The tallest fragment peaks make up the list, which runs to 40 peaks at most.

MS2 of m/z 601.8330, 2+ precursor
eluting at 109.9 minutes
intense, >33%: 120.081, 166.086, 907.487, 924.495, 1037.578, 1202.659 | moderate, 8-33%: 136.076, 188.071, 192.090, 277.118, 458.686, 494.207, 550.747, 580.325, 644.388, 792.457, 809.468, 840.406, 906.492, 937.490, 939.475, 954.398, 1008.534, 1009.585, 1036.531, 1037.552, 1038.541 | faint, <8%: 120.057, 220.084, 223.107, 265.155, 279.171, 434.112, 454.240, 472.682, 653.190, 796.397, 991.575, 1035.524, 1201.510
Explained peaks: {"y1 +F": 166.086, "y2 +L": 279.171, "b6": 809.468, "b7 +D": 924.495, "b8 +L": 1037.578, "b5-H2O": 644.388, "b7-H2O": 906.492, "b7-NH3^2": 454.240, "a8": 1009.585, "precursor": 1202.659, "internal RYIF": 580.325, "imm(F)": 120.081, "imm(Y)": 136.076}
Possible peptides:
1) KTRYIFDLF | 0.90
Mods: none; Molecular formula: C59H87N13O14; Mass error: +1.6 ppm; Cleavages seen: 3 of 8; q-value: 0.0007; Source protein: Protein BUD31 homolog (BUD31, P41223); Location: 56-64; Protein's organism: Homo sapiens; Residues whose order the peaks leave open: K1-F6

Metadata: Organism: Homo sapiens. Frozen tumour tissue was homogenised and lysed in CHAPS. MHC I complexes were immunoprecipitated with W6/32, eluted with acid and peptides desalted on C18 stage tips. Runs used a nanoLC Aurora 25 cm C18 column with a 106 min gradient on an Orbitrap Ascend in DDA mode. Recorded for this sample: material: primary tumor tissue (colon); clinical group: colorectal adenocarcinoma; extract: HLA class I peptides (W6/32 immunoprecipitation). The peptides under study were measured in the absence of a protease digestion step. MS/MS acquired on Orbitrap Ascend.